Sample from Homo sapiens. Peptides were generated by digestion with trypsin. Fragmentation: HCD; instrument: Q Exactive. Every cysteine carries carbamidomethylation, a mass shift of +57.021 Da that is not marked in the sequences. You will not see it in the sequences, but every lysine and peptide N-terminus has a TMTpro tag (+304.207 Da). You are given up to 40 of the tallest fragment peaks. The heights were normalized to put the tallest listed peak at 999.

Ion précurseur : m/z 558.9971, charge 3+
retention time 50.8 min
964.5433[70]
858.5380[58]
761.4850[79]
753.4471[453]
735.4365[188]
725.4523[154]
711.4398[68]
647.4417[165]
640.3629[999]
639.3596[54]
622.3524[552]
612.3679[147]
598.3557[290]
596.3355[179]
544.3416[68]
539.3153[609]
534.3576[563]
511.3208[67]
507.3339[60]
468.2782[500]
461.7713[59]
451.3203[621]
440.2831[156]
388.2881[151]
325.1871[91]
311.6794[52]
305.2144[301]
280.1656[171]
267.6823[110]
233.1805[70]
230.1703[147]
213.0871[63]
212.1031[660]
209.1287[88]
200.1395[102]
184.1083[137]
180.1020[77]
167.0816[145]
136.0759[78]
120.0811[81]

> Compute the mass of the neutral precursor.
The expression (m/z − 1.00728) × 3 evaluates to 1673.969 Da.

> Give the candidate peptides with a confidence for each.
YATLPNIM(ox)K - very high

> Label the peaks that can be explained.
| m/z | ion |
|---|---|
| 136.0759 | immonium Y |
| 184.1083 | internal-PN-CO |
| 212.1031 | internal-PN |
| 305.2144 | cleaved tag |
| 325.1871 | internal-LPN |
| 440.2831 | a1 |
| 451.3203 | y1 |
| 461.7713 | y5(2+) |
| 468.2782 | b1 |
| 511.3208 | a2 |
| 534.3576 | y2-CH4SO |
| 539.3153 | b2 |
| 598.3557 | y2 |
| 612.3679 | a3 |
| 622.3524 | b3-H2O |
| 640.3629 | b3 |
| 647.4417 | y3-CH4SO |
| 711.4398 | y3 |
| 725.4523 | a4 |
| 735.4365 | b4-H2O |
| 753.4471 | b4 |
| 761.4850 | y4-CH4SO |
| 858.5380 | y5-CH4SO |
| 964.5433 | b6 |

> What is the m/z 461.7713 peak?
Identity of m/z 461.7713: y5(2+) - the last 5 residues (PNIMK), charge 2+.

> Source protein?
Electron transfer flavoprotein subunit beta (ETFB, P38117), residues 192 to 200.